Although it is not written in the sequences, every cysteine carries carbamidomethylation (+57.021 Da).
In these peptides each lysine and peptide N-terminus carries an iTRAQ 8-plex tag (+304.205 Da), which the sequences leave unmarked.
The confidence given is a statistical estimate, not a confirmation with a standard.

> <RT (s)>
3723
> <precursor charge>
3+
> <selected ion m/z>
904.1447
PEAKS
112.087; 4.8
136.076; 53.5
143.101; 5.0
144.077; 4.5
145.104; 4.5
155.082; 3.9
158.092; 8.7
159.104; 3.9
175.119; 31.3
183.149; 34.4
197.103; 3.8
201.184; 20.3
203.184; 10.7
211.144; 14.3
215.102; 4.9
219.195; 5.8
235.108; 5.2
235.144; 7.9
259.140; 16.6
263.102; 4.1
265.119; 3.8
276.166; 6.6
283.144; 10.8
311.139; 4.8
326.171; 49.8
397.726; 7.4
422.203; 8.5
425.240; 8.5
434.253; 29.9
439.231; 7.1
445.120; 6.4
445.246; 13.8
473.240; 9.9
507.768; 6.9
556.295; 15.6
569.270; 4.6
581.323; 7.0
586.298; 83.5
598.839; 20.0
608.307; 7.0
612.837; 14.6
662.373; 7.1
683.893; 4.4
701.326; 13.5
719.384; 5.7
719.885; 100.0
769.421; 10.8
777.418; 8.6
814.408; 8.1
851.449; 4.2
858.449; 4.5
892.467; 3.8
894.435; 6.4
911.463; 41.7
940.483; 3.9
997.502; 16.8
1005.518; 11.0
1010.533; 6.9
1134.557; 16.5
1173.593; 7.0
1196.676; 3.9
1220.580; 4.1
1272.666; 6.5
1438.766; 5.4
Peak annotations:
imm. R-NH3: 112.087
imm. Y: 136.076
int(GP): 155.082
y1-NH3: 158.092
y1: 175.119
int(PI-CO): 183.149
int(PI): 211.144
int(VD): 215.102
int(DF-CO): 235.108
y2-NH3: 259.140
int(DF): 263.102
int(YT): 265.119
y2: 276.166
int(FY-CO): 283.144
int(FY): 311.139
int(PLD): 326.171
b4^2: 397.726
y3-NH3: 422.203
int(PIVD): 425.240
b1: 434.253
y3: 439.231
int(PLDF): 473.240
b6^2: 507.768
b7^2: 556.295
y4-NH3: 569.270
b2: 581.323
y4: 586.298
b8^2: 612.837
b9^2: 662.373
y5: 701.326
b10^2: 719.885
b11^2: 769.421
b4-NH3: 777.418
y6: 814.408
y7-NH3: 894.435
y7: 911.463
b5-NH3: 940.483
b6-NH3: 997.502
y8: 1010.533
y9: 1173.593
y10: 1272.666
b10: 1438.766
Candidate: EFGRYGPIVDVYVPLDFYTR
Estimated confidence: 0.99
Other contenders: none close
Chemical formula: C122[13C]7H188N29[15N]O34
Bond coverage: 17 of 19
Protein: Serine and arginine rich splicing factor 10 (Srsf10, A0A8I6A795)
Protein positions: 29-48
Observed mass: 2709.412 Da

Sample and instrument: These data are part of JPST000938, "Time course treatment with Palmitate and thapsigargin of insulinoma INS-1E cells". Sampled organism(s): Rattus rattus. Enzyme used for proteolysis: trypsin. Instrument: LTQ Orbitrap Velos (fragmentation by HCD).